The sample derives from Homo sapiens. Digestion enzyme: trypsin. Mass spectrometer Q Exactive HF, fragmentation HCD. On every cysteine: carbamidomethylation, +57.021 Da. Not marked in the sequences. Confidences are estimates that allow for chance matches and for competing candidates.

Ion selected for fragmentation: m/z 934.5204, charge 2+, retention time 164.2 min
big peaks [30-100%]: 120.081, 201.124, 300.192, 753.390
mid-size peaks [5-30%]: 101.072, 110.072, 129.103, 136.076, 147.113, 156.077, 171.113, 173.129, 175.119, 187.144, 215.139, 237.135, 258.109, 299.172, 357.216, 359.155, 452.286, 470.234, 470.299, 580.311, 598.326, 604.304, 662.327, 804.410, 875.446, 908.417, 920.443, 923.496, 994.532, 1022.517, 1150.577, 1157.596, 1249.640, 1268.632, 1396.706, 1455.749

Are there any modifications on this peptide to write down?
Negative.

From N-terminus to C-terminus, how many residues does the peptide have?
Residues: 18.

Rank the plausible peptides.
{"SLVIGLQYAGIPSVNSLH": 0.99}

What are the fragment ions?
y_7 753.390 | b_2 201.124 | b_3 300.192 | immonium H 110.072 | y_9 923.496 | y_10 994.532 | y_11 1157.596 | y_1 156.077 | immonium Y 136.076 | b_5 470.299 | a_2 173.129 | y_12-NH3 1268.632 | b_5-H2O 452.286 | y_4 470.234 | y_14 1455.749 | immonium Q 101.072 | internal-GLQ 299.172 | internal-IG 171.113